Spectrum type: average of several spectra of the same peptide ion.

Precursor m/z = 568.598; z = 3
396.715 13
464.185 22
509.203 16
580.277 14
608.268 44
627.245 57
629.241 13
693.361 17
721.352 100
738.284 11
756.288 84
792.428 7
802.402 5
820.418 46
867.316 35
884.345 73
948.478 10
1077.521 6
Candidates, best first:
1. GQEHGVLVQEYC(+57.02)ER | 0.99
Modifications: carbamidomethylation on C12; Elemental formula: C71H110N22O25S; Intensity explained: 94%; Bond coverage: 7 of 13; Order taken from the database: G1-G5, C12-R14
Peak labels:
m/z 464.185: y3
m/z 627.245: y4
m/z 756.288: y5
m/z 884.345: y6
m/z 509.203: b5
m/z 608.268: b6
m/z 721.352: b7
m/z 820.418: b8
m/z 948.478: b9
m/z 1077.521: b10
m/z 867.316: y6-NH3
m/z 802.402: b8-H2O
m/z 580.277: a6
m/z 693.361: a7
m/z 792.428: a8

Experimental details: The material is from Zea mays. The spectra were recorded with CID fragmentation.